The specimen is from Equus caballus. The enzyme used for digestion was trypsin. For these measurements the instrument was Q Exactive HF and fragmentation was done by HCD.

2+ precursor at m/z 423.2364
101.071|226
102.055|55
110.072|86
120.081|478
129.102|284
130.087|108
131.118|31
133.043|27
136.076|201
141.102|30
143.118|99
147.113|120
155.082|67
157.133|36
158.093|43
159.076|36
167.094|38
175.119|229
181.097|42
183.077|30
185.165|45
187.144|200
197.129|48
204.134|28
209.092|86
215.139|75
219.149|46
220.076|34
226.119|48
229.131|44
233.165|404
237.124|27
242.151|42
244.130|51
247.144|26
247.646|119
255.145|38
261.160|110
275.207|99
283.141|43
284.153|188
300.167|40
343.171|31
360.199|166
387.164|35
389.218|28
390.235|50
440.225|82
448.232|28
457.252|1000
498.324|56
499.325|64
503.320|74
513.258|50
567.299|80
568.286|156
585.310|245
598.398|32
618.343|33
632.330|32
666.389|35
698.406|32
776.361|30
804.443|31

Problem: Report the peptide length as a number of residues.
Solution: Peptide length = 8 residues.

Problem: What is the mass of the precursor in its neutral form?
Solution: 844.458 Da = 2 × (m/z − 1.00728).

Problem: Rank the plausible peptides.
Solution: FLQPGGAR - 0.99

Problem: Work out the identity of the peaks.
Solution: {"imm(Q)": 101.071, "imm(F)": 120.081, "int. PG": 155.082, "y1-NH3": 158.093, "y1": 175.119, "int. QP": 226.119, "y5^2": 229.131, "a2": 233.165, "int. LQ": 242.151, "b2": 261.160, "int. QPG": 283.141, "y4-NH3": 343.171, "y4": 360.199, "b3": 389.218, "y5-NH3": 440.225, "y5": 457.252, "y6-NH3": 568.286, "y6": 585.310}

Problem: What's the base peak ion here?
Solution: m/z 457.252 is y5: the last 5 residues (PGGAR), charge 1+.

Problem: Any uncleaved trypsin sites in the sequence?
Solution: It has none.

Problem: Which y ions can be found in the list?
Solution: y1, y4, y5 and y6.